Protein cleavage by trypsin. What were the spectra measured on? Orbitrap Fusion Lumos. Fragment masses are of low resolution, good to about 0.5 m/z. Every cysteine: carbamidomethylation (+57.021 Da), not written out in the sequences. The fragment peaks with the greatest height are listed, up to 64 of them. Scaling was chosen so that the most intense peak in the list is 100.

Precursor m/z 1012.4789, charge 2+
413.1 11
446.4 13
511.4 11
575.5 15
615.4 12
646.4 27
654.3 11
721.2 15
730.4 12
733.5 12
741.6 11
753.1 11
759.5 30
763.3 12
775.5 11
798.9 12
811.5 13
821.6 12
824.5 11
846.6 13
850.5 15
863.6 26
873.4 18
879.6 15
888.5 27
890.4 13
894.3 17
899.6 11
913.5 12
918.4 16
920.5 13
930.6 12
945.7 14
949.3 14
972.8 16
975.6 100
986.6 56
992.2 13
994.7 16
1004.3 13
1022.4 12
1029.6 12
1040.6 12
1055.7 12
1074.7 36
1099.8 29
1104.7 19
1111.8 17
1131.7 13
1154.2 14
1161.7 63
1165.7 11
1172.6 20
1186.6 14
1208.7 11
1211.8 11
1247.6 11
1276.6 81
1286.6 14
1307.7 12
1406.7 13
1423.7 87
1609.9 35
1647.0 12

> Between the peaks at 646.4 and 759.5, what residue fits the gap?
Delta = 113.1; match: leucine or isoleucine (L/I) (residue mass 113.1).

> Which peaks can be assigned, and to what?
446.4 y(4), 575.5 y(5), 646.4 y(6), 730.4 b(7)-H2O, 759.5 y(7), 888.5 y(8), 975.6 y(9), 1074.7 y(10), 1161.7 y(11), 1247.6 b(12)-H2O, 1276.6 y(12), 1406.7 y(13)-NH3, 1423.7 y(13), 1609.9 y(15)

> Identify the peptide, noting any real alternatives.
1. LGEDGEFDSVSELAESLAR, probability 99%

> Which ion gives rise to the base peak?
m/z 975.6: y(9), the last 9 residues (SELAESLAR), charge 1+.